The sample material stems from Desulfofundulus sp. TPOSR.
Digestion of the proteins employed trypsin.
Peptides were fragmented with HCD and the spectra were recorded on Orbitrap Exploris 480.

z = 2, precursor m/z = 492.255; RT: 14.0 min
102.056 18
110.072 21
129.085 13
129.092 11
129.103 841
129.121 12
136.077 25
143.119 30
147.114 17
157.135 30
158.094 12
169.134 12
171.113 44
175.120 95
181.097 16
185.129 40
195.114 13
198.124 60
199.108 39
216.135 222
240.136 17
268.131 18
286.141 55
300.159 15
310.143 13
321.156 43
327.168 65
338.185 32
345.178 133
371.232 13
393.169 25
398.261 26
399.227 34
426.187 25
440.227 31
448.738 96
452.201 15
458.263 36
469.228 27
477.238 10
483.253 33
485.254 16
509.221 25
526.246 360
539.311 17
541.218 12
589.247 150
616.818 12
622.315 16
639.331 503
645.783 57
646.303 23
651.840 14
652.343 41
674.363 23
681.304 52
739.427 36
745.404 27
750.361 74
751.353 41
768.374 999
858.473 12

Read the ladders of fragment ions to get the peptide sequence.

With a charge of 2+, the precursor at m/z 492.255 amounts to 982.495 Da as a neutral molecule.

Here is the y series, read from the C-terminus and starting from water plus a proton (19.018):
y1 175.120: +156.102 = R
y2 338.185: +163.065 = Y
y3 469.228: +131.043 = M
y4 526.246: +57.018 = G
y5 639.331: +113.085 = L/I
y6 768.374: +129.043 = E
Gap between the last y ion and the whole peptide (MH+): 215.13 = a gap that may be K + S (this step gives no order)

b ladder as read from the N-terminus, with a proton (1.007) as the base:
b2 216.135: +215.128 = a gap that may be K + S (this step gives no order)
b3 345.178: +129.043 = E
b4 458.263: +113.085 = L/I

Result: {215.128}ELGMYR, incomplete where a mass is shown. Each L may be isoleucine.

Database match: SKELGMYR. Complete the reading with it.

215.128 = SK (calculated 215.127)
The whole peptide comes to 982.491 Da, against 982.495 measured.

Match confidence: 99%
Fragment ions:
102.056 → imm(E)
136.077 → imm(Y)
143.119 → LG-CO internal
158.094 → y1-NH3
171.113 → LG internal
175.120 → y1
198.124 → b2-H2O
199.108 → b2-NH3
216.135 → b2
300.159 → ELG internal
321.156 → y2-NH3
327.168 → b3-H2O
338.185 → y2
345.178 → b3
371.232 → KEL internal
440.227 → y7-NH3++
448.738 → y7++
452.201 → y3-NH3
458.263 → b4
469.228 → y3
483.253 → p-H2O++
509.221 → y4-NH3
526.246 → y4
639.331 → y5
750.361 → y6-H2O
751.353 → y6-NH3
768.374 → y6